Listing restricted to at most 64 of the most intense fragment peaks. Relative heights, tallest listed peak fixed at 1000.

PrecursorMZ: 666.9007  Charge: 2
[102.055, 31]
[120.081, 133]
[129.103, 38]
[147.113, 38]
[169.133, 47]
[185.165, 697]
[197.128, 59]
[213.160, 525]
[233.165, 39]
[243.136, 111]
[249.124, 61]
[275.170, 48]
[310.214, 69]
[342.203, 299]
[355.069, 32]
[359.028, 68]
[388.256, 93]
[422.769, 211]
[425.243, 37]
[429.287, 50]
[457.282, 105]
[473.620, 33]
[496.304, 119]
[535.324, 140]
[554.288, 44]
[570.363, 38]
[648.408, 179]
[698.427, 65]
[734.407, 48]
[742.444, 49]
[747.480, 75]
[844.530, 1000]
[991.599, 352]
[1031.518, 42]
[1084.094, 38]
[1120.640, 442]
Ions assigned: imm(E) at 102.055; imm(F) at 120.081; y1-18 at 129.103; y1 at 147.113; int. PV-28 at 169.133; a2 at 185.165; int. PV at 197.128; b2 at 213.160; int. LE at 243.136; y3 at 275.170; int. PVL at 310.214; b3 at 342.203; y4 at 388.256; y8^2 at 422.769; int. FPVL at 457.282; y9^2 at 496.304; y5 at 535.324; int. PVLFL at 570.363; y6 at 648.408; y7 at 747.480; y8 at 844.530; y9 at 991.599; y10 at 1120.640
Assignment: VLEFPVLFLGAK [0.99]
Mods: none
Elemental formula: C67H105N13O15
Mass error: +1.2 ppm
Matched intensity: 89%
Backbone bonds with an ion: 9 of 11
Organism: Cellulophaga lytica
Residues the ladder does not order: V1-L2, G10-A11

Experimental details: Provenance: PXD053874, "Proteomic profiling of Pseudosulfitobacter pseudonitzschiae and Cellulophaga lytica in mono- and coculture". Species listed for the study: Cellulophaga lytica and Pseudosulfitobacter pseudonitzschiae. Experimental condition: material: cells from agar colonies; medium: RMAR agar (1.2% agar). Proteolysis was carried out with trypsin. Which instrument and fragmentation? Orbitrap Exploris 480 and HCD.